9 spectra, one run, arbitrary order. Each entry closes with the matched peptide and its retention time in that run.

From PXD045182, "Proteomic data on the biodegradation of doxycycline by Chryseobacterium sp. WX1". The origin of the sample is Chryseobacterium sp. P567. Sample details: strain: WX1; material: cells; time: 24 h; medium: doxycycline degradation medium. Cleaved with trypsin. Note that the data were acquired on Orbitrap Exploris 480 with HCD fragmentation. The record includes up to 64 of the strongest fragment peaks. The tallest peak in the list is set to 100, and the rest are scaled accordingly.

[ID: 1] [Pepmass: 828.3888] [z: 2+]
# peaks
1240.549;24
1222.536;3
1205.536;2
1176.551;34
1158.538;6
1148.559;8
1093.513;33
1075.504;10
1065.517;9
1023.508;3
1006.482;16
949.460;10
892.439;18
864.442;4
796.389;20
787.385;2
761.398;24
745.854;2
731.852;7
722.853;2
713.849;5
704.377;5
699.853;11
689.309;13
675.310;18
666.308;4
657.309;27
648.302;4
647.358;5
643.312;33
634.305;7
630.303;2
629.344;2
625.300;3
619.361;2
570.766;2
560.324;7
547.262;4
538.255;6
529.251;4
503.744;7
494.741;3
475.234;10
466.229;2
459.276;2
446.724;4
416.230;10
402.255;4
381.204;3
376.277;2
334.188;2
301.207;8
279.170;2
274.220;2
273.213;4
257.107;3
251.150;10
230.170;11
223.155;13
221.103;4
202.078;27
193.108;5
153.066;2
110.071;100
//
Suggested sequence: [TMT6plex]-ATGTSGGMGGSM[Oxidation]HIF (0.99)
Ion assignments:
  110.071 imm H
  223.155 internal HI-CO
  230.170 cleaved tag
  251.150 internal HI
  273.213 a1
  279.170 y2
  301.207 b1
  402.255 b2
  416.230 y3
  459.276 b3
  560.324 b4
  619.361 a5
  629.344 b5-H2O
  647.358 b5
  689.309 b13 2+
  704.377 b6
  745.854 b14 2+
  761.398 b7
  796.389 prec-CH4SO 2+
  864.442 a8
  892.439 b8
  949.460 b9
  1006.482 b10
  1065.517 a11
  1075.504 b11-H2O
  1093.513 b11
  1176.551 b12-CH4SO
  1222.536 b12-H2O
  1240.549 b12
RT: 26.2 min

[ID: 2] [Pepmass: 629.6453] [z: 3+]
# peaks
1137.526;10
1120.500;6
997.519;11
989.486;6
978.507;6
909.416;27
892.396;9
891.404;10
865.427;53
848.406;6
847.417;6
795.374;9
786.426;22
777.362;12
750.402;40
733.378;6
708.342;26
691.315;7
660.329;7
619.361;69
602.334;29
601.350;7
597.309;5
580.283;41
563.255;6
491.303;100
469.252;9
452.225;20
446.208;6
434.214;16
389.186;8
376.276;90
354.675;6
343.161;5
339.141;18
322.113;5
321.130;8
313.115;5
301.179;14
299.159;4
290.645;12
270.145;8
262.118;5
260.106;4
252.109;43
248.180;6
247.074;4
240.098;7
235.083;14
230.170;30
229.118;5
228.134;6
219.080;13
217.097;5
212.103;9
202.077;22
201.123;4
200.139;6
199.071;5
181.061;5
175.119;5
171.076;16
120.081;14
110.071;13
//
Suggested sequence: NHSLQQSNIDMQDK[TMT6plex] (0.99)
Ion assignments:
  110.071 imm H
  200.139 internal NI-CO
  201.123 internal SL
  219.080 internal DM-CO
  228.134 internal NI
  229.118 internal ID
  230.170 cleaved tag
  235.083 b2-NH3
  247.074 internal DM
  252.109 b2
  260.106 internal MQ
  290.645 b5 2+
  301.179 y3-H2O 2+
  321.130 b3-H2O
  322.113 b3-NH3
  339.141 b3
  343.161 internal NID
  354.675 b6 2+
  376.276 y1
  389.186 b7-H2O 2+
  434.214 b4-H2O
  446.208 b8-H2O 2+
  452.225 b4
  491.303 y2
  563.255 b5-NH3
  580.283 b5
  601.350 y3-H2O
  602.334 y3-NH3
  619.361 y3
  691.315 b6-NH3
  708.342 b6
  733.378 y4-NH3
  750.402 y4
  777.362 b7-H2O
  795.374 b7
  847.417 y5-H2O
  848.406 y5-NH3
  865.427 y5
  891.404 b8-H2O
  892.396 b8-NH3
  909.416 b8
  978.507 y6
  1120.500 b10-NH3
  1137.526 b10
RT: 17.0 min

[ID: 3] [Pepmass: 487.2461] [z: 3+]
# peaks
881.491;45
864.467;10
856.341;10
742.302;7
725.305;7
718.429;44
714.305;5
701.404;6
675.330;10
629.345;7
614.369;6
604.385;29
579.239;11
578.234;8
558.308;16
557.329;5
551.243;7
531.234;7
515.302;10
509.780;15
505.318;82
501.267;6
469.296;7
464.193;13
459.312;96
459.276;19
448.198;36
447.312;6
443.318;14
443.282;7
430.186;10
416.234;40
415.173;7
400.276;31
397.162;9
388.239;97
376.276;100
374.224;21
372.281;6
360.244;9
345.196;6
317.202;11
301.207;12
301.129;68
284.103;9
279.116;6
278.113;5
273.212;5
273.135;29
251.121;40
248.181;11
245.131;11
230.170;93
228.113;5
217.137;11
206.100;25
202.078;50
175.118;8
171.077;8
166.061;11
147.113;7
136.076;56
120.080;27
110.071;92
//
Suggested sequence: MFYHYNVEK[TMT6plex] (0.99)
Ion assignments:
  110.071 imm H
  120.080 imm F
  136.076 imm Y
  230.170 cleaved tag
  251.121 a2
  279.116 b2
  376.276 y1
  415.173 internal HYN
  448.198 internal FYH
  464.193 internal YHY
  501.267 y6-NH3 2+
  505.318 y2
  509.780 y6 2+
  551.243 a4
  578.234 internal YHYN
  579.239 b4
  604.385 y3
  701.404 y4-NH3
  714.305 a5
  718.429 y4
  742.302 b5
  856.341 b6
  864.467 y5-NH3
  881.491 y5
RT: 22.9 min

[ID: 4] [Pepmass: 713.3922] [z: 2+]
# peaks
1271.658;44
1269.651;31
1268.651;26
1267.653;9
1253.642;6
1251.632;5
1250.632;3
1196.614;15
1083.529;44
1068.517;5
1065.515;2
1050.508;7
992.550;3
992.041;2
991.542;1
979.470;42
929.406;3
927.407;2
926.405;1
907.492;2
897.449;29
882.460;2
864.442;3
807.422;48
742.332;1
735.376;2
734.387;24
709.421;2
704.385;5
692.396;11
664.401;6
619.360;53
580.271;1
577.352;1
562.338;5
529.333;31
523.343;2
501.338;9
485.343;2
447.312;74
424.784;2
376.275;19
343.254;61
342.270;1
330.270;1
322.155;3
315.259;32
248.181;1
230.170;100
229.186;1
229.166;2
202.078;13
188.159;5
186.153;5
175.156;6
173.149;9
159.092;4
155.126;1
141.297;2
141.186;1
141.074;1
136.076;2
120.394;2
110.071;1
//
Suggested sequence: [TMT6plex]-LWYDGDAK[TMT6plex] (0.99)
Ion assignments:
  136.076 imm Y
  159.092 imm W
  230.170 cleaved tag
  315.259 a1
  343.254 b1
  376.275 y1
  447.312 y2
  501.338 a2
  529.333 b2
  562.338 y3
  619.360 y4
  664.401 a3
  692.396 b3
  704.385 prec-H2O 2+
  734.387 y5
  807.422 b4
  864.442 b5
  897.449 y6
  979.470 b6
  1050.508 b7
  1065.515 y7-H2O
  1083.529 y7
RT: 32.5 min

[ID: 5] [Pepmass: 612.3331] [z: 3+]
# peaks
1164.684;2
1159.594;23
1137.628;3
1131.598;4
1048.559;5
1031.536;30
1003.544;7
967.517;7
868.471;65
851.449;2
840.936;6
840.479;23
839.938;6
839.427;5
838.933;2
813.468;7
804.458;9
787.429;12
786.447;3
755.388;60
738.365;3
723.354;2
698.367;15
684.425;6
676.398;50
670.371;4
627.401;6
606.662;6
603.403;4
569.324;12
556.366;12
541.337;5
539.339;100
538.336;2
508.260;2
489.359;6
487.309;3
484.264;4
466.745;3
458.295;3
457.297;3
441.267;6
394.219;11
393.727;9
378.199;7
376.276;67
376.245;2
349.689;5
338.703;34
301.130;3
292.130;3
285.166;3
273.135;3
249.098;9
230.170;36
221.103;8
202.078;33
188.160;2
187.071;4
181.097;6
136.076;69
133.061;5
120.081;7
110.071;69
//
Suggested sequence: [TMT6plex]-PNQEGLYQHYK[TMT6plex] (0.99)
Ion assignments:
  110.071 imm H
  136.076 imm Y
  187.071 internal EG
  230.170 cleaved tag
  273.135 internal HY-CO
  292.130 internal YQ
  301.130 internal HY
  338.703 y3 2+
  376.276 y1
  394.219 y4-NH3 2+
  441.267 b2
  484.264 y5 2+
  539.339 y2
  569.324 b3
  606.662 prec-NH3 3+
  670.371 a4
  676.398 y3
  698.367 b4
  738.365 b5-NH3
  755.388 b5
  786.447 y4-H2O
  787.429 y4-NH3
  804.458 y4
  840.479 a6
  851.449 b6-NH3
  868.471 b6
  967.517 y5
  1003.544 a7
  1031.536 b7
  1131.598 a8
  1137.628 y7
  1159.594 b8
RT: 22.7 min

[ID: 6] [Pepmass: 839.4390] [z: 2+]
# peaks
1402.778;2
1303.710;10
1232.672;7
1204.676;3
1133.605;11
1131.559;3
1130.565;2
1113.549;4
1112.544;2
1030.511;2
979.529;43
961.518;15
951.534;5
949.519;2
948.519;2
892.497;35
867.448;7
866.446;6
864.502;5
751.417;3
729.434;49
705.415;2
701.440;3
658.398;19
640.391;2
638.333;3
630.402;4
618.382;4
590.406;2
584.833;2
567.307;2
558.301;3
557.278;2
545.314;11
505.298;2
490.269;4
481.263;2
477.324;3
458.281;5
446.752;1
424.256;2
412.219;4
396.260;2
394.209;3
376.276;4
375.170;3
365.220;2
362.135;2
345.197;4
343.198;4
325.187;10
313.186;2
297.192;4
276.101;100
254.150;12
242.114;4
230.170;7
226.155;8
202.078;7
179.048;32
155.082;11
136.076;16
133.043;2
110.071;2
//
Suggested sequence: [TMT6plex]-DLSLAYSPGVAVPC[Carbamidomethyl] (0.99)
Ion assignments:
  133.043 imm C(cam)
  136.076 imm Y
  155.082 internal PG
  179.048 y1
  230.170 cleaved tag
  242.114 internal SPG
  254.150 internal PGV
  276.101 y2
  325.187 internal PGVA
  345.197 b1
  375.170 y3
  424.256 internal PGVAV
  458.281 b2
  545.314 b3
  630.402 a4
  640.391 b4-H2O
  658.398 b4
  701.440 a5
  729.434 b5
  864.502 a6
  892.497 b6
  951.534 a7
  961.518 b7-H2O
  979.529 b7
  1133.605 b9
  1204.676 a10
  1232.672 b10
  1303.710 b11
  1402.778 b12
RT: 38.0 min

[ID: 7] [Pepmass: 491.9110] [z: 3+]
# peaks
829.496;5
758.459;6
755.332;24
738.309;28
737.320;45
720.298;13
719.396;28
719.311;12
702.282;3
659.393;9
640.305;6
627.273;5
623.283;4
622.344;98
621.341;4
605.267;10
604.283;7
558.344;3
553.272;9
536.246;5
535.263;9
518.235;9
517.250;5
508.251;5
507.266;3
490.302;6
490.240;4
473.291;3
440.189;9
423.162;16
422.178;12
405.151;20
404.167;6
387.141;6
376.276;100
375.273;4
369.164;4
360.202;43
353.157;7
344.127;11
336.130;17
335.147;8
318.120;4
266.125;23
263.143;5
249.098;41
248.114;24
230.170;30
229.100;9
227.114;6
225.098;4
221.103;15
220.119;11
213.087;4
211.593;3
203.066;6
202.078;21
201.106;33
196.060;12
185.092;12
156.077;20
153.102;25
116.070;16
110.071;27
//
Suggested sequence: QHSSLSDPMDK[TMT6plex] (0.99)
Ion assignments:
  110.071 imm H
  185.092 internal DP-CO
  201.106 internal PM-CO
  203.066 internal SD
  211.593 b4-H2O 2+
  213.087 internal DP
  225.098 internal HS
  229.100 internal PM
  230.170 cleaved tag
  248.114 b2-H2O
  249.098 b2-NH3
  266.125 b2
  335.147 b3-H2O
  336.130 b3-NH3
  344.127 internal DPM
  353.157 b3
  360.202 y4 2+
  369.164 b7-H2O 2+
  376.276 y1
  422.178 b4-H2O
  423.162 b4-NH3
  440.189 b4
  473.291 y2-H2O
  535.263 b5-H2O
  536.246 b5-NH3
  553.272 b5
  622.344 y3
  623.283 b6-NH3
  640.305 b6
  719.396 y4
  737.320 b7-H2O
  738.309 b7-NH3
  755.332 b7
RT: 17.0 min

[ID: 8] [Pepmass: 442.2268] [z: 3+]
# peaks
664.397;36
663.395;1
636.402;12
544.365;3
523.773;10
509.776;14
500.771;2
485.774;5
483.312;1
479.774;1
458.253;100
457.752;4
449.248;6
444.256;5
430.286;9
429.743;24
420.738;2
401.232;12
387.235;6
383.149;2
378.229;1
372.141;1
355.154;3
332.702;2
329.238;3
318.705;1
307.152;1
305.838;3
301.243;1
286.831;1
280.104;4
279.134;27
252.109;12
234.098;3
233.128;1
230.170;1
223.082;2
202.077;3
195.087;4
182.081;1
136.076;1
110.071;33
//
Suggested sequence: [TMT6plex]-VTPHHGGMPY (0.99)
Ion assignments:
  110.071 imm H
  136.076 imm Y
  182.081 y1
  195.087 internal HG
  230.170 cleaved tag
  252.109 internal HGG
  279.134 y2
  301.243 a1
  329.238 b1
  332.702 b4 2+
  383.149 internal HGGM
  401.232 b5 2+
  420.738 b6-H2O 2+
  429.743 b6 2+
  430.286 b2
  449.248 b7-H2O 2+
  458.253 b7 2+
  523.773 b8 2+
  636.402 a4
  664.397 b4
RT: 16.9 min

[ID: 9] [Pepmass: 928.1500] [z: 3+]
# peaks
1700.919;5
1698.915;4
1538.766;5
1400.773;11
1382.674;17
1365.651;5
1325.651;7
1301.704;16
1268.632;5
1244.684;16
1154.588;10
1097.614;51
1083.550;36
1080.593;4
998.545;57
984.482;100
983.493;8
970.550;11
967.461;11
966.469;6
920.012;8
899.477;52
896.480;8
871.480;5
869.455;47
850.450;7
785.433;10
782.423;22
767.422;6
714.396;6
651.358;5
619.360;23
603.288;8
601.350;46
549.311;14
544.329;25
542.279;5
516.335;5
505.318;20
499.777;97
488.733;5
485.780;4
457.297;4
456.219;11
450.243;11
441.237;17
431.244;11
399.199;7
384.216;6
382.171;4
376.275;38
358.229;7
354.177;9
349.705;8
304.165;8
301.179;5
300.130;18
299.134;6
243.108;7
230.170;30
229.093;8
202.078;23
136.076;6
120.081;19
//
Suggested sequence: [TMT6plex]-SNLGPSNVVFGVGGNAVN[Deamidated]SYNEK[TMT6plex] (0.99)
Ion assignments:
  120.081 imm F
  136.076 imm Y
  229.093 internal GGN
  230.170 cleaved tag
  243.108 internal GNA
  299.134 internal PSN
  300.130 internal GGNA
  301.179 y3-H2O 2+
  304.165 internal VFG
  376.275 y1
  431.244 b2
  505.318 y2
  516.335 a3
  542.279 y7 2+
  544.329 b3
  601.350 b4
  619.360 y3
  767.422 b6-H2O
  782.423 y4
  785.433 b6
  869.455 y5
  871.480 a7
  899.477 b7
  966.469 y6-H2O
  967.461 y6-NH3
  970.550 a8
  984.482 y6
  998.545 b8
  1080.593 b9-NH3
  1083.550 y7
  1097.614 b9
  1154.588 y8
  1244.684 b10
  1268.632 y9
  1301.704 b11
  1325.651 y10
  1365.651 y11-NH3
  1382.674 y11
  1400.773 b12
  1538.766 y13
RT: 35.5 min